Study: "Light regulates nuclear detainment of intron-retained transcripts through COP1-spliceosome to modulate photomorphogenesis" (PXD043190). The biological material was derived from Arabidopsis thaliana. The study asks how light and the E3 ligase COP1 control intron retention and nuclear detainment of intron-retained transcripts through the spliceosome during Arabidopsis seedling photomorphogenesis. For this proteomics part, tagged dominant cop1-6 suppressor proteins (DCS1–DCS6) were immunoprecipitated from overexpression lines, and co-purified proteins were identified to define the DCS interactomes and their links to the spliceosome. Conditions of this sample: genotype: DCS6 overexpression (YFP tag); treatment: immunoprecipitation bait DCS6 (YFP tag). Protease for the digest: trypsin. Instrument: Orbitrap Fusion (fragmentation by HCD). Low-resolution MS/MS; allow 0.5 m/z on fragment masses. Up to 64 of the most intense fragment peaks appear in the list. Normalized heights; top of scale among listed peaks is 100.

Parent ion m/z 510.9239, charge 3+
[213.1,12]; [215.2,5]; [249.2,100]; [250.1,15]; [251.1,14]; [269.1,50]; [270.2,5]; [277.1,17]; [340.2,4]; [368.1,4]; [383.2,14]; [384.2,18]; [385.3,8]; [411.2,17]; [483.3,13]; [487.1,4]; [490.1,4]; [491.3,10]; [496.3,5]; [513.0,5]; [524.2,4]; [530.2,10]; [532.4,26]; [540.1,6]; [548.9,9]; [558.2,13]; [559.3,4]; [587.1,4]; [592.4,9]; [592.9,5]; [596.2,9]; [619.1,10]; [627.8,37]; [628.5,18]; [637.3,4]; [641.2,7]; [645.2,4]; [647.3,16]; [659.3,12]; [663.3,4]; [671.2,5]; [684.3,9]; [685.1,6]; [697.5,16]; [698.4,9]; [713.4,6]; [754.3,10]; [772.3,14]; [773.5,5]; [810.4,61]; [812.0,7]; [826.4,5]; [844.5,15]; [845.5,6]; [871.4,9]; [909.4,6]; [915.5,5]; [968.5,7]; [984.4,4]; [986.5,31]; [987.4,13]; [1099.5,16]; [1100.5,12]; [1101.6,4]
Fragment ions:
269.1,y_2+
384.2,y_3+
483.3,y_4+
596.2,y_5+
697.5,y_6+
844.5,y_7+
491.3,y_8++
548.9,y_9++
592.4,y_10++
627.8,y_11++
684.3,y_12++
277.1,b_2+
340.2,y_6-H2O++
826.4,y_7-H2O+
249.2,a_2+
698.4,y_6+ isotope
845.5,y_7+ isotope
What it could be:
  YLASDHFTLVDLH (0.99)
Termini: one end was not made by the enzyme | Residues the ladder does not order: L12-H13